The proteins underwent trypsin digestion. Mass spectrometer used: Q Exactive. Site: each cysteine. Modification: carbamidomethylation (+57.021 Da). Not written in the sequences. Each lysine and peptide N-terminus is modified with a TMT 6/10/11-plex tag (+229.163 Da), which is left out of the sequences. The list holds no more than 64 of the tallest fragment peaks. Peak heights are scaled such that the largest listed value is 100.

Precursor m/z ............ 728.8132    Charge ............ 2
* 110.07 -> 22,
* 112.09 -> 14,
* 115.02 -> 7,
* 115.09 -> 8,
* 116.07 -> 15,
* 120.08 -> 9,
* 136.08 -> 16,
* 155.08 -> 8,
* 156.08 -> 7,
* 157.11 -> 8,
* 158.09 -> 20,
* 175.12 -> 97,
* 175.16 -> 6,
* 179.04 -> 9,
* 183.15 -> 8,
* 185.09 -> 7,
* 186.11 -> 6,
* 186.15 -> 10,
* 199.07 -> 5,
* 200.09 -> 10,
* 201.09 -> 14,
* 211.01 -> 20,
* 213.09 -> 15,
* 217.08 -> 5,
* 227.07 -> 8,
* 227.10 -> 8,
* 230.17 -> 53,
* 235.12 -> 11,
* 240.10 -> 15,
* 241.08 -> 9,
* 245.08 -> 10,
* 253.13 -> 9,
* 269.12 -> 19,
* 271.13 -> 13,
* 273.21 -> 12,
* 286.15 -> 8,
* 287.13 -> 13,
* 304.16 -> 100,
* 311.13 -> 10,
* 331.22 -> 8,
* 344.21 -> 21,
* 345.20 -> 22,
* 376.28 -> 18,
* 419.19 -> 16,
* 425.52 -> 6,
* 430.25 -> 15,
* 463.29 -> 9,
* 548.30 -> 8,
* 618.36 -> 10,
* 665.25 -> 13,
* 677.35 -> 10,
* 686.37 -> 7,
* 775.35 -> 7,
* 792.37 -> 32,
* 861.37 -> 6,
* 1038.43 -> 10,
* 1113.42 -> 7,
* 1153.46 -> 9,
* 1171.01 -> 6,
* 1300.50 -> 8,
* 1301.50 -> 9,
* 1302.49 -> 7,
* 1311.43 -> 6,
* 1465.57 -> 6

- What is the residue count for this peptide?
  10 residues long.

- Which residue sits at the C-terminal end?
  R, arginine.

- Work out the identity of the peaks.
  m/z 175.12: y(1)
m/z 304.16: y(2)
m/z 419.19: y(3)
m/z 665.25: y(5)
m/z 1113.42: y(9)
m/z 344.21: b(1)
m/z 548.30: b(3)
m/z 677.35: b(4)
m/z 792.37: b(5)
m/z 1038.43: b(7)
m/z 1153.46: b(8)
m/z 157.11: y(1)-H2O
m/z 158.09: y(1)-NH3
m/z 286.15: y(2)-H2O
m/z 287.13: y(2)-NH3
m/z 775.35: b(5)-NH3
m/z 463.29: a(2)
m/z 217.08: internal-ED-CO
m/z 227.07: internal-ED-H2O
m/z 245.08: internal-ED
m/z 112.09: imm R-NH3
m/z 120.08: imm F
m/z 230.17: cleaved tag

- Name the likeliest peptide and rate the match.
  NFGEDMDDER (prob. 0.99)